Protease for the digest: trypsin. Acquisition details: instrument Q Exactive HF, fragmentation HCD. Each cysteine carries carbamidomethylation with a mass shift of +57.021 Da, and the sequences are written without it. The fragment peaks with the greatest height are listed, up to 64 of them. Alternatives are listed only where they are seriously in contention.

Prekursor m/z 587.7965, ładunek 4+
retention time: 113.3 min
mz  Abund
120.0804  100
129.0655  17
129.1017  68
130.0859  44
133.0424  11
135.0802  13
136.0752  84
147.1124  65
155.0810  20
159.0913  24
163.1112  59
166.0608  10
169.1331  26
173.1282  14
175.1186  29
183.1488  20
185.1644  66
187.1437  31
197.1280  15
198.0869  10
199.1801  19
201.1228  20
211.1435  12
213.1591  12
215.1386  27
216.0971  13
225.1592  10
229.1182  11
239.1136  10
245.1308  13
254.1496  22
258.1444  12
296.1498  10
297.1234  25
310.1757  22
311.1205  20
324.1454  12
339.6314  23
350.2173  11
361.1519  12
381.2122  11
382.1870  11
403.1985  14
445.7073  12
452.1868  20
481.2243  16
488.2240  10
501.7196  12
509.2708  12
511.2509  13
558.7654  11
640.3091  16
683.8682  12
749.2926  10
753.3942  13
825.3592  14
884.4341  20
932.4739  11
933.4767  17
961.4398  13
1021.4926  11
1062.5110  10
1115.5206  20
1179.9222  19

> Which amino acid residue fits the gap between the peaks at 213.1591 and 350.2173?
Measured gap 137.0582 versus residue mass 137.0589: a match to histidine (H).

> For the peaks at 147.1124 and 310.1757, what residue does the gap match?
Difference 163.0633, in line with tyrosine (Y) (residue mass 163.0633).

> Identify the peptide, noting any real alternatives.
LVHWCHGAPGVIHMLMQAYK
ID confidence: confident

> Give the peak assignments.
129.1017  y1-H2O
130.0859  y1-NH3
133.0424  immonium C(cam)
136.0752  immonium Y
147.1124  y1
159.0913  immonium W
185.1644  a2
213.1591  b2
254.1496  internal PGV
310.1757  y2
350.2173  b3
381.2122  y3
382.1870  internal IHM
445.7073  b7++
481.2243  b8++
509.2708  y4
511.2509  y8++
640.3091  y5
753.3942  y6
884.4341  y7
961.4398  b8
1021.4926  y8
1115.5206  b10

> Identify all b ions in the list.
b2, b3, b7, b8 and b10.

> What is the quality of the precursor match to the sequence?
m/z calculated: 587.7958. Resulting error: +1.2 ppm.

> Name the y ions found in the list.
y1, y2, y3, y4, y5, y6, y7 and y8.